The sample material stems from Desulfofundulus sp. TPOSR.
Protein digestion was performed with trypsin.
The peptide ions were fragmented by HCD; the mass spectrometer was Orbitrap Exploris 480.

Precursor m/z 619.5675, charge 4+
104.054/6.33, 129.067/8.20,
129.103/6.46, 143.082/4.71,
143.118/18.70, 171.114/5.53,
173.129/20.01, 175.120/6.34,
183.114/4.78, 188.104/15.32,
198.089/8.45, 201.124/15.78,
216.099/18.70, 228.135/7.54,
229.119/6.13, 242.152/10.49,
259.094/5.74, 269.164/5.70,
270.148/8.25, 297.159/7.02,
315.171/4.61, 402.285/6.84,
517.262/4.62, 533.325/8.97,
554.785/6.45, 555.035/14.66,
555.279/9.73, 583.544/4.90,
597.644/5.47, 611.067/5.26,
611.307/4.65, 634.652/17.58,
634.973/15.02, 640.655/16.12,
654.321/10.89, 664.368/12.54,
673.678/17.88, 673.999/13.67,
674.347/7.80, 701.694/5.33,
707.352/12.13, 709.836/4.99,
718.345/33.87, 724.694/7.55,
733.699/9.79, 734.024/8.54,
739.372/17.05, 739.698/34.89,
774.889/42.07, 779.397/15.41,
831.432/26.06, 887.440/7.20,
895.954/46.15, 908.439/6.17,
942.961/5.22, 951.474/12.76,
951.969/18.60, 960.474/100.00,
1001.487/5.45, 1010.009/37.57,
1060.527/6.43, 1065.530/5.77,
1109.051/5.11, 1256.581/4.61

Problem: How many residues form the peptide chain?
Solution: Its length is 21 residues.

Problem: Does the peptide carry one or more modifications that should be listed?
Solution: Nope.

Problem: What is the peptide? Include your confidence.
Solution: AGINTVEELIQRNEEDMMKVR (high)

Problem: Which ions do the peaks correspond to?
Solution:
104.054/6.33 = M immonium, 129.067/8.20 = b2,
129.103/6.46 = none, 143.082/4.71 = none,
143.118/18.70 = internal-GI-CO, 171.114/5.53 = internal-GI,
173.129/20.01 = internal-TV-CO, 175.120/6.34 = y1,
183.114/4.78 = internal-TV-H2O, 188.104/15.32 = internal-NT-CO,
198.089/8.45 = internal-NT-H2O, 201.124/15.78 = internal-TV,
216.099/18.70 = internal-NT, 228.135/7.54 = internal-IN,
229.119/6.13 = internal-VE, 242.152/10.49 = b3,
259.094/5.74 = internal-EE, 269.164/5.70 = none,
270.148/8.25 = none, 297.159/7.02 = internal-NTV-H2O,
315.171/4.61 = internal-NTV, 402.285/6.84 = y3,
517.262/4.62 = none, 533.325/8.97 = y4,
554.785/6.45 = none, 555.035/14.66 = none,
555.279/9.73 = none, 583.544/4.90 = none,
597.644/5.47 = y14^3, 611.067/5.26 = none,
611.307/4.65 = none, 634.652/17.58 = none,
634.973/15.02 = none, 640.655/16.12 = y15^3,
654.321/10.89 = y10^2, 664.368/12.54 = y5,
673.678/17.88 = y16^3, 673.999/13.67 = none,
674.347/7.80 = none, 701.694/5.33 = none,
707.352/12.13 = y17^3, 709.836/4.99 = y11-NH3^2,
718.345/33.87 = y11^2, 724.694/7.55 = none,
733.699/9.79 = none, 734.024/8.54 = none,
739.372/17.05 = none, 739.698/34.89 = none,
774.889/42.07 = y12^2, 779.397/15.41 = y6,
831.432/26.06 = y13^2, 887.440/7.20 = y14-NH3^2,
895.954/46.15 = y14^2, 908.439/6.17 = y7,
942.961/5.22 = none, 951.474/12.76 = y15-H2O^2,
951.969/18.60 = y15-NH3^2, 960.474/100.00 = y15^2,
1001.487/5.45 = y16-NH3^2, 1010.009/37.57 = y16^2,
1060.527/6.43 = y17^2, 1065.530/5.77 = none,
1109.051/5.11 = y18-NH3^2, 1256.581/4.61 = none